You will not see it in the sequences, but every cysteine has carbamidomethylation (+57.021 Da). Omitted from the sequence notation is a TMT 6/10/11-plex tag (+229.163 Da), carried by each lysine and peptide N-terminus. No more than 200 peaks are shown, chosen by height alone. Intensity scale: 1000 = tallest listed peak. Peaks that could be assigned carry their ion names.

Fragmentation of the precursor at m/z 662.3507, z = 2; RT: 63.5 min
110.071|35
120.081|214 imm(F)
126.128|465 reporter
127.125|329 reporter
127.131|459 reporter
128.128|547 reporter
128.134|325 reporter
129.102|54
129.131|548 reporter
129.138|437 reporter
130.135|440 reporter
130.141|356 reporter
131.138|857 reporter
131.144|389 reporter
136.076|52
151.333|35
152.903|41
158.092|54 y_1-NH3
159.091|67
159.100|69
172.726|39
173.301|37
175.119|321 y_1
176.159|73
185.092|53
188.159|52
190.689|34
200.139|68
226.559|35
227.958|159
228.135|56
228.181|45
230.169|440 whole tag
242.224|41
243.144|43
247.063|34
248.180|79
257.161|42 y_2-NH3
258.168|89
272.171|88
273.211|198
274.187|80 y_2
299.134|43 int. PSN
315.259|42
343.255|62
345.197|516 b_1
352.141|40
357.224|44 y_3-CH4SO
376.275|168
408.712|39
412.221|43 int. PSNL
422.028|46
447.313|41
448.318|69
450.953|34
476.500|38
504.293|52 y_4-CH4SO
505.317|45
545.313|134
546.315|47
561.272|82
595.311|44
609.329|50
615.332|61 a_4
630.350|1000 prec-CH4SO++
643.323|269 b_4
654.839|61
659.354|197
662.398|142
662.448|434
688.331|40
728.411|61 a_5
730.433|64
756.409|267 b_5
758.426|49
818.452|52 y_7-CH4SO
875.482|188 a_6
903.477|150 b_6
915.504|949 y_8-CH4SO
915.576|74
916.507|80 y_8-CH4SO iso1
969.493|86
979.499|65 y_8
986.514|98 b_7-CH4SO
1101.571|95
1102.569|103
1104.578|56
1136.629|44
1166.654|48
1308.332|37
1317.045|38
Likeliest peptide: DPSNLFM(+15.99)VR (confident)
Monoisotopic mass: 1322.6856 Da
Precursor mass error: +1.0 ppm
Intensity explained: 71%
Bonds covered: 6 of 8
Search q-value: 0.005
Measured neutral mass: 1322.687 Da
Order not shown by the fragments: P2-N4

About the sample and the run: The origin of the sample is Drosophila melanogaster. Sample conditions: material: embryos; time: 18-24 h after egg laying; extract: anti-HA immunoprecipitation; mixed conditions: BRWD3-HA IP and Oregon-R control IP, 3 replicates each. Protein cleavage by trypsin. How were the spectra acquired? On Orbitrap Fusion, using HCD.